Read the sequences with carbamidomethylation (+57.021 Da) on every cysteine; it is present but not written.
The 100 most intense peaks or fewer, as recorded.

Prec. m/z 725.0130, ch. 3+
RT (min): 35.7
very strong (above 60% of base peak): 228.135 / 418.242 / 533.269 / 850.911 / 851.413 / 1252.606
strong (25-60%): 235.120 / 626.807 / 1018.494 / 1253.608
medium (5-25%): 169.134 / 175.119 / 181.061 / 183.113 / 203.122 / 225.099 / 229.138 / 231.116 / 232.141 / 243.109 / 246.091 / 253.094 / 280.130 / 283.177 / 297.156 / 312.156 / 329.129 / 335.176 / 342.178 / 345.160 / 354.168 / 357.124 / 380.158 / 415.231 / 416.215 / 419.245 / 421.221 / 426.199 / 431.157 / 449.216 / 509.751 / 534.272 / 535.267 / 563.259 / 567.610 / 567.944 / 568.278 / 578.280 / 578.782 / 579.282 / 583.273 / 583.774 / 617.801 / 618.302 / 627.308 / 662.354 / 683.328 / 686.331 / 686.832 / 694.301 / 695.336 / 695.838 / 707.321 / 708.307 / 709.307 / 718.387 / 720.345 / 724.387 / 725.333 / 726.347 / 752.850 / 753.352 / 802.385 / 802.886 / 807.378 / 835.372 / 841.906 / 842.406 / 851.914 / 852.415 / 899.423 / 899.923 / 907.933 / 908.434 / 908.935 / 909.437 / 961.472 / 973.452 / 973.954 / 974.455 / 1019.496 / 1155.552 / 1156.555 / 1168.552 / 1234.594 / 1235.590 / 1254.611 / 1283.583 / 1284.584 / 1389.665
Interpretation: GAVMNPVDHPHGGGEGKN[Deamidated]SVGR - 99%
Modifications: deamidation on N18
Monoisotopic mass: 2172.0130 Da
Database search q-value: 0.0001
From protein: Large ribosomal subunit protein uL2 (rplB, Q8RIF8)
Protein positions: 222-243
Marked peaks: 418.24 y4, 850.91 y17 2+, 1252.61 y13, 851.41 y17 2+ M+1, 228.14 b3, 533.27 y5, 1253.61 y13 M+1, 626.81 y13 2+, 235.12 HP internal, 627.31 y13 2+ M+1, 851.91 y17 2+ M+2, 908.43 y18 2+ M+1, 686.33 y14-H2O 2+, 907.93 y18 2+, 695.34 y14 2+, 449.22 PVDH internal, 973.45 y19 2+, 973.95 y19 2+ M+1, 842.41 y17-NH3 2+, 752.85 y15 2+, 312.16 PVD internal, 419.25 y4 M+1, 686.83 y14-H2O 2+ M+1, 718.39 y7, 695.84 y14 2+ M+1, 246.09 MN internal, 1254.61 y13 M+2, 841.91 y17-H2O 2+, 203.12 VM-CO internal, 534.27 y5 M+1, 852.42 y17 2+ M+3, 753.35 y15 2+ M+1, 899.42 y18-NH3 2+, 961.47 y10, 617.80 y13-H2O 2+, 225.10 DH-CO internal, 231.12 VM internal, 175.12 y1, 802.39 y16 2+, 899.92 y18-NH3 2+ M+1, 1389.67 y14, 802.89 y16 2+ M+1, 908.94 y18 2+ M+2, 253.09 DH internal, 229.14 b3 M+1, 426.20 NPVD internal, 974.46 y19 2+ M+2, 1234.59 y13-H2O, 683.33 PVDHPH internal, 1235.59 y13-H2O M+1, 618.30 y13-H2O 2+ M+1, 909.44 y18 2+ M+3, 345.16 VMN internal, 232.14 y2

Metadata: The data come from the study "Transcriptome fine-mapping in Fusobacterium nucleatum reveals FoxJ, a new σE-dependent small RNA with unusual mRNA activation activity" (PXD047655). The sample was prepared from Fusobacterium nucleatum subsp. nucleatum ATCC 23726. Recorded for this sample: strain: ATCC 23726; material: cells; genome: NZ_CP028109.1. Cleaved with trypsin. For these measurements the instrument was Orbitrap Fusion and fragmentation was done by HCD.